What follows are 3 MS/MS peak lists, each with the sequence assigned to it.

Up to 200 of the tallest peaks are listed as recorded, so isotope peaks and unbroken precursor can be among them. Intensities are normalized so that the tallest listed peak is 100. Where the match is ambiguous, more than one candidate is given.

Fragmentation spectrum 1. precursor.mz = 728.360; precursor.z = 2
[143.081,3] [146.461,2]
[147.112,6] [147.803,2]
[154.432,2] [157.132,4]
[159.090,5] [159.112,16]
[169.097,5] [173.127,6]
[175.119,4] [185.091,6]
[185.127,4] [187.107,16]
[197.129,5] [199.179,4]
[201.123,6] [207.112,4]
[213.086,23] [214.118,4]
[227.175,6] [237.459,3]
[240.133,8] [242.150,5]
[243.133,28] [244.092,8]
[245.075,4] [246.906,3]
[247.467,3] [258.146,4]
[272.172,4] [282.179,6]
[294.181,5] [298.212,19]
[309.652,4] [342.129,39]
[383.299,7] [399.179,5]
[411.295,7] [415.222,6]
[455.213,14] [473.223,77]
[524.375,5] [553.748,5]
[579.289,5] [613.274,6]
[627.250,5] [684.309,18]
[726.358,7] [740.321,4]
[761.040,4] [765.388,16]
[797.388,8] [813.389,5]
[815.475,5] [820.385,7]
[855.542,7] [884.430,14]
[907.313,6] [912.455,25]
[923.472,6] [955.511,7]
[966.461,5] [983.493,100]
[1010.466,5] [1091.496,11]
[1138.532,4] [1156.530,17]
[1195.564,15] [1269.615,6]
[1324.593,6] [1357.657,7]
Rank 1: VSLDVNHFAPDEL
Estimated probability: 99%
Elemental formula: C65H98N16O22 | Calculated monoisotopic mass: 1454.7042 Da
Peak annotations:
473.22,y4+
1156.53,y10+
1269.62,y11+
187.11,b2+
415.22,b4+
765.39,b7+
912.46,b8+
983.49,b9+
1195.56,b11+
1324.59,b12+
243.13,y2-H2O+
455.21,y4-H2O+
1138.53,y10-H2O+
169.10,b2-H2O+
282.18,b3-H2O+
966.46,b9-NH3+
159.11,a2+
173.13,internal SL-CO
185.09,internal PD-CO
201.12,internal SL
213.09,internal PD
214.12,internal VN
245.08,internal DE
342.13,internal PDE
399.18,internal NHF

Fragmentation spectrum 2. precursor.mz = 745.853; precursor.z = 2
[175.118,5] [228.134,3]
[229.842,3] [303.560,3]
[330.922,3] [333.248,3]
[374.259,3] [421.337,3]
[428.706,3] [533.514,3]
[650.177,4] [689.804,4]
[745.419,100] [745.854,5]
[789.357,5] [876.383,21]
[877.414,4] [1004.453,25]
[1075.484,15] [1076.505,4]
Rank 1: LNSTAGASGGAYEHR
Estimated probability: 90%
Elemental formula: C61H95N21O23 | Calculated monoisotopic mass: 1489.6910 Da
Peak annotations:
175.12,y1+
789.36,y7+
876.38,y8+
1004.45,y10+
1075.48,y11+
228.13,b2+

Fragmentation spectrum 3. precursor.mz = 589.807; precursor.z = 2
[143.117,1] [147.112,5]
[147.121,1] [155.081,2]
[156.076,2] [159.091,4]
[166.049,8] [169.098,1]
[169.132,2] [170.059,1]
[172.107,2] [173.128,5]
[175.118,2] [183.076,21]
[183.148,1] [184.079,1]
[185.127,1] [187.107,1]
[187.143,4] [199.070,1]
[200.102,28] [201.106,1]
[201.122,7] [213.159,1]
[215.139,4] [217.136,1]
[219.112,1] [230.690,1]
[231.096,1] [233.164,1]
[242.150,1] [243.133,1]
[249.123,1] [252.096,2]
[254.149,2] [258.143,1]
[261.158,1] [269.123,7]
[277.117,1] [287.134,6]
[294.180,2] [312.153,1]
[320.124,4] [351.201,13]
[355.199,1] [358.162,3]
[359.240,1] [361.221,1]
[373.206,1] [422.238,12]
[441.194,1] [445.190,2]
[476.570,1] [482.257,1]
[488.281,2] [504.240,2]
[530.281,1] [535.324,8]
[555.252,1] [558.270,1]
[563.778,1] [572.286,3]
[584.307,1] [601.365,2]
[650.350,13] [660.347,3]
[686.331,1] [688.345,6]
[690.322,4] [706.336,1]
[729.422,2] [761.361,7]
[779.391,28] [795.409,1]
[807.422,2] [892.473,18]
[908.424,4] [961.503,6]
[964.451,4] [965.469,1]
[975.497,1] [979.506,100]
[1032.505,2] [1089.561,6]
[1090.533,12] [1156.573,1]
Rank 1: AQSLEDLAGFK
Estimated probability: 99%
Elemental formula: C52H83N13O18 | Calculated monoisotopic mass: 1177.5979 Da
Peak annotations:
147.11,y1+
294.18,y2+
351.20,y3+
422.24,y4+
535.32,y5+
650.35,y6+
779.39,y7+
892.47,y8+
979.51,y9+
200.10,b2+
287.13,b3+
1032.51,b10+
961.50,y9-H2O+
1089.56,y10-H2O+
1090.53,y10-NH3+
183.08,b2-NH3+
269.12,b3-H2O+
172.11,a2+
173.13,internal SL-CO
185.13,internal LA
201.12,internal SL
215.14,internal LE-CO
242.15,internal LAG
243.13,internal LE
358.16,internal LED
445.19,internal SLED
184.08,b2-NH3+ isotope
201.11,b2+ isotope

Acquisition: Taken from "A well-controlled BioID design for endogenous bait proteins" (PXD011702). Taxon: Homo sapiens. The study develops a BioID proximity-labelling design for endogenous p53 in which a T2A-BirA* module is knocked into the TP53 locus and a base editor converts T2A cleavage into a p53-BirA* fusion, giving isogenic control and bait populations. Endogenous-design samples are compared with forced overexpression of p53-BirA* and parental controls by label-free quantification after doxorubicin treatment, in biological triplicate. The digestion used trypsin. The measurements were made on Q Exactive. Note that fragments of known charge are reported as if singly charged.